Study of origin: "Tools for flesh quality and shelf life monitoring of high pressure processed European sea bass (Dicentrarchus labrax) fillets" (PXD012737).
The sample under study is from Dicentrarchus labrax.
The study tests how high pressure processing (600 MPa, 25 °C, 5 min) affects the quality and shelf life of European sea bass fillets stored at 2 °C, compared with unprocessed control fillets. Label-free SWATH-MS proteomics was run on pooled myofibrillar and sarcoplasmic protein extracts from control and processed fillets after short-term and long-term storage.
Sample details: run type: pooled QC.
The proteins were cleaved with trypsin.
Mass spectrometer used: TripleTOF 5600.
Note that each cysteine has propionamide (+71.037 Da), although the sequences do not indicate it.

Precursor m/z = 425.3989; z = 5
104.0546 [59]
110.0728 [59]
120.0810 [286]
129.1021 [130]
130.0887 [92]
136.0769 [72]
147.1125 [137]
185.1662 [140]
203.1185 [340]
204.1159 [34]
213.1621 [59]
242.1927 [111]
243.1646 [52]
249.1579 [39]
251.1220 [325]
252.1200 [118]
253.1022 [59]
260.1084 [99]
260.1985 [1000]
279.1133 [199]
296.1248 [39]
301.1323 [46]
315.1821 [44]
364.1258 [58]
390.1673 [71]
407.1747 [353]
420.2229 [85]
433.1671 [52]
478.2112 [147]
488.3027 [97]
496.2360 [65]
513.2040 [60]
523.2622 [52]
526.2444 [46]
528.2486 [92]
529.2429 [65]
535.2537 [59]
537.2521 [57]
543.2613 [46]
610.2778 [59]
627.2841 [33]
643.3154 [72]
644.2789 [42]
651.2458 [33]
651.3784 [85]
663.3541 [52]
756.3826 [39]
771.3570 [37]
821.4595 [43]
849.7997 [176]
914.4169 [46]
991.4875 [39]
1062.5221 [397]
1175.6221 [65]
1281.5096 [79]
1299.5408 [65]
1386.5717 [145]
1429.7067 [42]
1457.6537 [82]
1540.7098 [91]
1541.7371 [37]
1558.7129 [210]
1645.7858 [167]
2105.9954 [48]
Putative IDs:
* FMQASEDHM(ox)KNHYLDLK (0.99)
Elemental formula: C92H139N25O29S2
Calculated mass: 2121.9612 Da
Precursor error: -1.4 ppm
Explained intensity: 53%
Backbone bonds with an ion: 9 of 16
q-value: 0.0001
From protein: Nucleoside diphosphate kinase B (LOC127374644, A0A8C4HBL2)
Protein positions: 37-53
Taxon: Dicentrarchus labrax
Precursor neutral mass: 2121.958 Da
Residues whose order the peaks leave open: F1-M2, D7-H12, L14-D15
Fragment assignments: [(260.1985, "y2"), (407.1747, "b3"), (251.1220, "a2"), (120.0810, "imm F"), (1558.7129, "y12"), (279.1133, "b2"), (1645.7858, "y13"), (478.2112, "b4"), (147.1125, "y1"), (129.1021, "y1-H2O"), (260.1084, "internal MQ"), (488.3027, "y4"), (130.0887, "y1-NH3"), (1540.7098, "y12-H2O"), (651.3784, "y5"), (136.0769, "imm Y"), (529.2429, "internal HYLD"), (104.0546, "imm M"), (110.0728, "imm H"), (914.4169, "y15-NH3²⁺"), (1429.7067, "y11"), (771.3570, "y12-NH3²⁺")]